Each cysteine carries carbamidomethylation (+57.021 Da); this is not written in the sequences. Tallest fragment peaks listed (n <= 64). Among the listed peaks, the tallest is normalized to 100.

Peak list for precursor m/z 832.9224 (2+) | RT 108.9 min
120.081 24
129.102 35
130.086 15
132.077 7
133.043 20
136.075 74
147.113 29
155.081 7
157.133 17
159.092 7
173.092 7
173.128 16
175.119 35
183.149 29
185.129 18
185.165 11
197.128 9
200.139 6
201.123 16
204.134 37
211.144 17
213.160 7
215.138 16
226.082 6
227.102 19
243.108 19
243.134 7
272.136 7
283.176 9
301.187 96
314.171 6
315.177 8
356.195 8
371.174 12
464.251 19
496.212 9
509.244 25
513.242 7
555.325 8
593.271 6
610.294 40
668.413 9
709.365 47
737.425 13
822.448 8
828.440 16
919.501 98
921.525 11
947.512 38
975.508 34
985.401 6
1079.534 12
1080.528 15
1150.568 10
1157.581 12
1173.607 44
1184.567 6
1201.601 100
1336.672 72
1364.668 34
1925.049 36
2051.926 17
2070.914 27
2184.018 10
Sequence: RSPLTICFPEYPGK
Posterior probability: 99%
Lower-ranked matches: none
Elemental formula: C76H117N19O21S; Monoisotopic mass: 1663.8392 Da; Precursor error: -5.4 ppm; Bonds covered: 8 of 13; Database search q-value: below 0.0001; Observed mass: 1663.830 Da; Order taken from the database: R1-T5, P9-E10
Fragment annotation: 120.08 (imm. F) | 129.10 (y1-H2O) | 130.09 (y1-NH3) | 133.04 (imm. C(cam)) | 136.08 (imm. Y) | 147.11 (y1) | 204.13 (y2) | 283.18 (y3-H2O) | 301.19 (y3) | 464.25 (y4) | 555.33 (b5) | 668.41 (b6) | 828.44 (b7) | 947.51 (a8) | 975.51 (b8) | 1173.61 (a10) | 1184.57 (b10-NH3) | 1201.60 (b10) | 1336.67 (a11) | 1364.67 (b11)

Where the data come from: Organism(s): Schistosoma mansoni. The proteins underwent trypsin digestion.